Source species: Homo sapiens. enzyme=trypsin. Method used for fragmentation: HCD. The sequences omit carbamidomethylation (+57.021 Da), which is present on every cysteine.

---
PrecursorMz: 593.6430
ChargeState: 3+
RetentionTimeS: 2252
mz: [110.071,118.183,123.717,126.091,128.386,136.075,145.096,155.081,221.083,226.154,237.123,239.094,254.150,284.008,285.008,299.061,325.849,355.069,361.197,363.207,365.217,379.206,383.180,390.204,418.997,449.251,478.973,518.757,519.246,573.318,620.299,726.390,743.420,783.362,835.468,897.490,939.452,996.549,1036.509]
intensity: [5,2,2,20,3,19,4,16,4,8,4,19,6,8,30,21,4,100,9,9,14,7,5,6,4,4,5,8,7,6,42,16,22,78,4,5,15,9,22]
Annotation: [(390.204, "y3 +TNR"), (519.246, "y4 +E"), (620.299, "y5 +T"), (783.362, "y6 +Y"), (939.452, "y8 +GV"), (1036.509, "y9 +P"), (518.757, "y9(2+)"), (379.206, "b3 +QIH"), (573.318, "b5 +PP"), (743.420, "b6 +K(ac)"), (897.490, "b8 +PG"), (449.251, "b8(2+)"), (996.549, "b9 +V"), (383.180, "y6-H2O(2+)"), (361.197, "b3-H2O"), (726.390, "b6-NH3"), (363.207, "b6-H2O(2+)"), (155.081, "PG internal"), (254.150, "PGV internal"), (365.217, "PPK(ac) internal"), (110.071, "imm(H)"), (126.091, "imm(K(ac)-NH3)"), (136.075, "imm(Y)")]
Match: QIHPPK(ac)PGVYTETNR, probability 0.75 / (ac)-QIHPPKPGVYTETNR, probability 0.20
Too few site-determining ions to place the modification firmly.
Source protein: Sciellin (SCEL, O95171); Protein positions: 210-224; Taxon: Homo sapiens; Measured neutral mass: 1777.907 Da